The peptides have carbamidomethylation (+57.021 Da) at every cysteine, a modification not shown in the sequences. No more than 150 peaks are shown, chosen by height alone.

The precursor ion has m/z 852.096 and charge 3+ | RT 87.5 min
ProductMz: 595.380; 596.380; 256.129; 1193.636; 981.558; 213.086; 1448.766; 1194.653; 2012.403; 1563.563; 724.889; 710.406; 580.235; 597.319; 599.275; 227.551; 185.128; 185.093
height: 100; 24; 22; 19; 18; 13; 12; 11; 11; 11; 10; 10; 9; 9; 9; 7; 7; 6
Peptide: FLQTEDSWVPASPDTGLDPLTVR(+10.01), probability 90%
Mods: a heavy SILAC label on R23 | Molecular formula: C108[13C]6H174N24[15N]4O38 | Calculated monoisotopic mass: 2553.2627 Da | Explained intensity: 81% | Cleavages seen: 6 of 22 | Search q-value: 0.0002 | Taxon: Homo sapiens | Neutral mass: 2553.266 Da
Peak annotations: 185.13 y1 | 595.38 y5 | 710.41 y6 | 981.56 y9 | 1193.64 y11 | 597.32 y11^2+ | 1448.77 y14 | 724.89 y14^2+ | 185.09 int. SP | 213.09 int. PD | 256.13 int. PAS | 596.38 y5 13C

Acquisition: Taxon: Homo sapiens. Sample details: strain: HEK293; material: cells; extract: streptavidin pulldown; silac mix: light naive cells vs heavy SBP-tagged eIF4A1-expressing cells. Cleavage enzyme: trypsin. Spectra were acquired on Q Exactive.